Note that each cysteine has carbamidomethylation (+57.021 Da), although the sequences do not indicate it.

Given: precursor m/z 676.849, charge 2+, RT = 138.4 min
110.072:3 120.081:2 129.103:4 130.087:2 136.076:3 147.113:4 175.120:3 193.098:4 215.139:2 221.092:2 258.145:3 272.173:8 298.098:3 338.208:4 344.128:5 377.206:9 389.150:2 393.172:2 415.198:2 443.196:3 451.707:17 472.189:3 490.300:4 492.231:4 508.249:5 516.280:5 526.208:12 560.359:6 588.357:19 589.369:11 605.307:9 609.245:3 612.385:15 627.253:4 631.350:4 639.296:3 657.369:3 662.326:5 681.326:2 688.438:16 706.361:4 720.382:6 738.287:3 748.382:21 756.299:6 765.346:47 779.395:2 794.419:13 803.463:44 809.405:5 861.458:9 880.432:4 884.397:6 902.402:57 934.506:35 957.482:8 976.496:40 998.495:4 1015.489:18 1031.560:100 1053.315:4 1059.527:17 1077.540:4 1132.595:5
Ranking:
* (pyro)-QILLHCLDTEK (0.99)
Chemical formula: C59H97N15O19S; Calculated mass: 1351.6806 Da; Matched intensity: 46%; Bond coverage: 8 of 10; Neutral mass: 1351.683 Da; Order taken from the database: Q1-L3
Marked peaks:
110.072 3 immonium H
120.081 2 unassigned
129.103 4 y1-H2O
130.087 2 y1-NH3
136.076 3 unassigned
147.113 4 y1
175.120 3 unassigned
193.098 4 unassigned
215.139 2 unassigned
221.092 2 unassigned
258.145 3 y2-H2O
272.173 8 unassigned
298.098 3 int(HC)
338.208 4 b3
344.128 5 unassigned
377.206 9 y3
389.150 2 int(CLD)
393.172 2 unassigned
415.198 2 unassigned
443.196 3 y7-NH3^2+
451.707 17 y7^2+
472.189 3 unassigned
490.300 4 unassigned
492.231 4 y4
508.249 5 y8^2+
516.280 5 unassigned
526.208 12 int(HCLD)
560.359 6 a5
588.357 19 b5
589.369 11 unassigned
605.307 9 unassigned
609.245 3 unassigned
612.385 15 unassigned
627.253 4 unassigned
631.350 4 unassigned
639.296 3 unassigned
657.369 3 unassigned
662.326 5 unassigned
681.326 2 unassigned
688.438 16 unassigned
706.361 4 unassigned
720.382 6 unassigned
738.287 3 unassigned
748.382 21 b6
756.299 6 unassigned
765.346 47 y6
779.395 2 unassigned
794.419 13 unassigned
803.463 44 unassigned
809.405 5 unassigned
861.458 9 unassigned
880.432 4 unassigned
884.397 6 y7-H2O
902.402 57 y7
934.506 35 unassigned
957.482 8 unassigned
976.496 40 b8
998.495 4 unassigned
1015.489 18 y8
1031.560 100 unassigned
1053.315 4 unassigned
1059.527 17 b9-H2O
1077.540 4 b9
1132.595 5 unassigned
Probable co-eluting peptide: GYTPMDVVLTTR, 2+, precursor 676.85. Ions: y1 (175.120), b2 (221.092), y4 (490.300), y5 (589.369), y6 (688.438), y7 (803.463), y8 (934.506), y9 (1031.560)

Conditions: Species in the dataset: Homo sapiens and Toxoplasma gondii RH. Experimental condition: strain: RH AP2XII-1 mAID / AP2XI-2 mAID; material: infected human foreskin fibroblast cells; genotype: AP2XII-1 and AP2XI-2 conditional double knockdown (auxin-inducible degron); treatment: indole-3-acetic acid (AP2 depletion); time: 48 h; medium: DMEM with 10% fetal bovine serum. The peptides result from digestion with trypsin. Instrument: Q Exactive HF.